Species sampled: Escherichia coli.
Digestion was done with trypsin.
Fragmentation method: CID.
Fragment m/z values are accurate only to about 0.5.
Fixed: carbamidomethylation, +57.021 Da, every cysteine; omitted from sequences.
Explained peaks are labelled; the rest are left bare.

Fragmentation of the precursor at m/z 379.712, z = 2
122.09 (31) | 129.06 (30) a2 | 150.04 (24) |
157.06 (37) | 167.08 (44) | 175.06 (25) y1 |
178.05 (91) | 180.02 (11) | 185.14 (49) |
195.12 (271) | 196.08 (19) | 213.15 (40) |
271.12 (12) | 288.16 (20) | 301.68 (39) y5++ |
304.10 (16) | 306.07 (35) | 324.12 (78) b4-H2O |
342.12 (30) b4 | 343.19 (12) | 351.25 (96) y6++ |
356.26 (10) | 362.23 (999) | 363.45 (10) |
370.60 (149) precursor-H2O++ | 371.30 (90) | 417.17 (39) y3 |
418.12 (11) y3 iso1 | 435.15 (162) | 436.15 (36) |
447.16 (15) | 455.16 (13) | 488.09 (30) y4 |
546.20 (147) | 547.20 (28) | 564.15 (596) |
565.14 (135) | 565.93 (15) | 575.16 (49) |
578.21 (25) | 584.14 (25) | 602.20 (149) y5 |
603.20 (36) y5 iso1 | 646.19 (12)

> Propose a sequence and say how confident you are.
GVNALER, probability 99%

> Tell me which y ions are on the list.
y1, y3, y4, y5 and y6.

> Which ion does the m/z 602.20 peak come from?
It is y5 at m/z 602.20: the last 5 residues (NALER), charge 1+.

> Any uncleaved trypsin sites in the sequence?
Zero missed sites.